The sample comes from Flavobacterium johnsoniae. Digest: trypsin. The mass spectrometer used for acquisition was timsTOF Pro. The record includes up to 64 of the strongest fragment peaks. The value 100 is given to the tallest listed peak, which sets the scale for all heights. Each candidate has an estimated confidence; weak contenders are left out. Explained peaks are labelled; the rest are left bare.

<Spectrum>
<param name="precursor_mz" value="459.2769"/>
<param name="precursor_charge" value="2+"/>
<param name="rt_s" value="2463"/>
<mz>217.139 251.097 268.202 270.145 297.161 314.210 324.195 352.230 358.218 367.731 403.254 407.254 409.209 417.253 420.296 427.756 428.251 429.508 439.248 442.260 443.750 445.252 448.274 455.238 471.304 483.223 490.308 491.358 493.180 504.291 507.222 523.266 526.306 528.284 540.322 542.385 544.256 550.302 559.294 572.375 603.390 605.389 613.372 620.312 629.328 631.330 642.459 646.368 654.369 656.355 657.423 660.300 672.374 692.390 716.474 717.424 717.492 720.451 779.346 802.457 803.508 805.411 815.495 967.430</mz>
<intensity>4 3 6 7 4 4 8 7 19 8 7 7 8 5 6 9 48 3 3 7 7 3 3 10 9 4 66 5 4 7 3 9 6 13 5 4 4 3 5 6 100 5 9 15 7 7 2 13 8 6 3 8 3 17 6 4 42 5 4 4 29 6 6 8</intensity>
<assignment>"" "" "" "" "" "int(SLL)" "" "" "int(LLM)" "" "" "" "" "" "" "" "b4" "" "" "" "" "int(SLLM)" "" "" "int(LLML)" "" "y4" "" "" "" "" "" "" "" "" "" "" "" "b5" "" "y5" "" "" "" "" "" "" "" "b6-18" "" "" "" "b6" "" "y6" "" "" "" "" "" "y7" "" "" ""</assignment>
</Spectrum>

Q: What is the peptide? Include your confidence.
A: NSLLMLVK (very strong, 99%)